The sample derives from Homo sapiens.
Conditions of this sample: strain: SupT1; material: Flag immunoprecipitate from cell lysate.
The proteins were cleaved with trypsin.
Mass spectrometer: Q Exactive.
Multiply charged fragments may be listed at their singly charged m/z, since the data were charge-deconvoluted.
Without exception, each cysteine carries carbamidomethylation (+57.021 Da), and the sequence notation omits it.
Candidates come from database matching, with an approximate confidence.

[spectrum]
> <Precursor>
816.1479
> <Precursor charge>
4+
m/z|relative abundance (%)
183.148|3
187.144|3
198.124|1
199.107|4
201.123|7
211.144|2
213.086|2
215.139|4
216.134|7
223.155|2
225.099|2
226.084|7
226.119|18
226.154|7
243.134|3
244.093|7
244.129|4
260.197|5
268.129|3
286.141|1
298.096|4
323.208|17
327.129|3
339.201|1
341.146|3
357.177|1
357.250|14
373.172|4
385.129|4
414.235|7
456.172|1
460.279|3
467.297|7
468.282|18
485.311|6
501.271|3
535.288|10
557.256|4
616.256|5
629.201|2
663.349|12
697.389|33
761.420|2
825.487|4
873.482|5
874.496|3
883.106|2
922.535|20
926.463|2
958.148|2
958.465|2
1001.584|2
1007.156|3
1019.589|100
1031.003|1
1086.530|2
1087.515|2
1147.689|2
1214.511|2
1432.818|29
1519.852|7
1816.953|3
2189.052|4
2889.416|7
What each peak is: 260.20 -> y2 | 357.25 -> y3 | 485.31 -> y4 | 697.39 -> y6 | 825.49 -> y7 | 922.54 -> y8 | 1019.59 -> y9 | 1147.69 -> y10 | 1432.82 -> y13 | 1519.85 -> y14 | 1816.95 -> y16 | 1031.00 -> y18++ | 2889.42 -> y25 | 244.13 -> b2 | 373.17 -> b3 | 616.26 -> b5 | 467.30 -> y4-H2O | 468.28 -> y4-NH3 | 1001.58 -> y9-H2O | 1086.53 -> y19-H2O++ | 226.12 -> b2-H2O | 216.13 -> a2 | 183.15 -> PL-CO internal | 187.14 -> TL-CO internal | 199.11 -> PT internal | 211.14 -> PL internal | 213.09 -> PD internal | 215.14 -> TL internal | 225.10 -> HS internal | 226.08 -> EN-H2O internal | 226.15 -> KP internal | 243.13 -> LE internal | 244.09 -> EN internal | 268.13 -> SPT-H2O internal | 286.14 -> SPT internal | 298.10 -> CH internal | 323.21 -> KPP internal | 339.20 -> QPL internal | 341.15 -> PDQ internal | 357.18 -> LEN internal | 385.13 -> CHS internal | 414.24 -> PTSK internal | 535.29 -> PPKPD internal | 663.35 -> PPKPDQ internal
Hits:
  [Carbamyl]-SLENETLNKEEDCHSPTSKPPKPDQPLK (confidence 0.90)
Elemental formula: C137H221N39O51S | Monoisotopic mass: 3260.5619 Da | Mass error: +0.2 ppm | Intensity explained: 88% | Bonds covered: 15 of 27 | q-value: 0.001 | Order not fixed by the main ion series: S1-L2, N4-E5, T6-E10, E11-D12, C13-H14, P16-S18, P23-D24, L27-K28